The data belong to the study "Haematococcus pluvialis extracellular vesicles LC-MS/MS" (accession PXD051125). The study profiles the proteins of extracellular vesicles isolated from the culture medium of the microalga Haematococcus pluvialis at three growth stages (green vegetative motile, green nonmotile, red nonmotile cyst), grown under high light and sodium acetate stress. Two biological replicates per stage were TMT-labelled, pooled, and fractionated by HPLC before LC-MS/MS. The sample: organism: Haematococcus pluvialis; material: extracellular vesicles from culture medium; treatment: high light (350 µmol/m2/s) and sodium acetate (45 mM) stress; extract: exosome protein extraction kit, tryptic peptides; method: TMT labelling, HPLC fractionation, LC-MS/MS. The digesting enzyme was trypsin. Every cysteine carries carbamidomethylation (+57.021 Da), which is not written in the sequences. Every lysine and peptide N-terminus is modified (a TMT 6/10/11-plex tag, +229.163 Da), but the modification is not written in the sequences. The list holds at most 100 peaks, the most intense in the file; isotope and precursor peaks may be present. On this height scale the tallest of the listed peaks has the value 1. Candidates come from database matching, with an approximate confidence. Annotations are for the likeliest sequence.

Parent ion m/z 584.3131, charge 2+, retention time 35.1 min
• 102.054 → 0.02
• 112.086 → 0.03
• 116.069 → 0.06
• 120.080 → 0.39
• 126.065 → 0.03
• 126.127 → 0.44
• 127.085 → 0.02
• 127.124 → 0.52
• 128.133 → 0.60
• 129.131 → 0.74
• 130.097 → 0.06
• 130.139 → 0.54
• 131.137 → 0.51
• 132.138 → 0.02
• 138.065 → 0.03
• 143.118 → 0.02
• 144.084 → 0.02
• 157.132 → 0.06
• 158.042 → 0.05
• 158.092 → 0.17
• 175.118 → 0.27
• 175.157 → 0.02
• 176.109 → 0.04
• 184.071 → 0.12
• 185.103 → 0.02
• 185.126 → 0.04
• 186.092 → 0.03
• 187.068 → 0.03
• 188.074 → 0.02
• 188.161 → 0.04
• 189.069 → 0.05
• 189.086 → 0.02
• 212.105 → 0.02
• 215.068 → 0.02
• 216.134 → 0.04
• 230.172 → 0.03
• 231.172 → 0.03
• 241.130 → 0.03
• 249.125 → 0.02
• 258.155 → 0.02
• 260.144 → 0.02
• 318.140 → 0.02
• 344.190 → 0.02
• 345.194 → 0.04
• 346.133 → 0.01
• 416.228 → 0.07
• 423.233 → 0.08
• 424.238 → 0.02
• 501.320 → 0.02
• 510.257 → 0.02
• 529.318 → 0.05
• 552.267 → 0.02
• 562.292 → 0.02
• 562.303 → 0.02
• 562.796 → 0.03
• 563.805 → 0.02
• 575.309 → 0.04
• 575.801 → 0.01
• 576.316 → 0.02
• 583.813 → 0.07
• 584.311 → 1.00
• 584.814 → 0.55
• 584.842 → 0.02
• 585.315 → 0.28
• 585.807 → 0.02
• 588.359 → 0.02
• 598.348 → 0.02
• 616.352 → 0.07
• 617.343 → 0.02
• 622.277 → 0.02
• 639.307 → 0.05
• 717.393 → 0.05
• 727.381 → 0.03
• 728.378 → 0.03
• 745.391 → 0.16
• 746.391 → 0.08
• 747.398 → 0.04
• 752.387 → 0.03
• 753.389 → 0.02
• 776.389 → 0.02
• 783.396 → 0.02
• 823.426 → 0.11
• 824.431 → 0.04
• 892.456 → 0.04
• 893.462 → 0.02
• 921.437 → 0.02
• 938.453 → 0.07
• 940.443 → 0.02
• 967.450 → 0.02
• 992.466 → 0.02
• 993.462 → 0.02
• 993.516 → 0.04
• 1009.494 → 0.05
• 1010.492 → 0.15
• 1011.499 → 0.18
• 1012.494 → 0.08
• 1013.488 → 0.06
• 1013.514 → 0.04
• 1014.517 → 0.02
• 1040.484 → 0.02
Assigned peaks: immonium E 102.054 | immonium R-NH3 112.086 | immonium F 120.080 | reporter ion 126.127 | reporter ion 127.124 | reporter ion 128.133 | reporter ion 129.131 | reporter ion 130.139 | reporter ion 131.137 | reporter ion isotope 132.138 | internal AL-CO 157.132 | y1-NH3+ 158.092 | y1+ 175.118 | internal AL 185.126 | y2-H2O+ 258.155 | b1+ 345.194 | b2+ 416.228 | y3+ 423.233 | y3+ isotope 424.238 | a3+ 501.320 | b3+ 529.318 | y4+ 552.267 | p-H2O++ 575.309 | p-NH3++ 575.801 | p++ 584.311 | p++ isotope 584.814 | p++ 2nd isotope 585.315 | b4-H2O+ 598.348 | b4+ 616.352 | y5-NH3+ 622.277 | y5+ 639.307 | a5+ 717.393 | b5-H2O+ 727.381 | b5+ 745.391 | b5+ isotope 746.391 | b5+ 2nd isotope 747.398 | y6+ 752.387 | y6+ isotope 753.389 | y7+ 823.426 | y7+ isotope 824.431 | b6+ 892.456 | b6+ isotope 893.462 | b7+ 993.516
Ranking: {"DALSEFTR": "confident"}
Modified residues: only the fixed ones
Theoretical neutral mass: 1166.6134 Da
Mass error: -1.5 ppm
Explained intensity: 78%
Bond coverage: 7 of 7
Observed mass: 1166.612 Da
Order taken from the database: none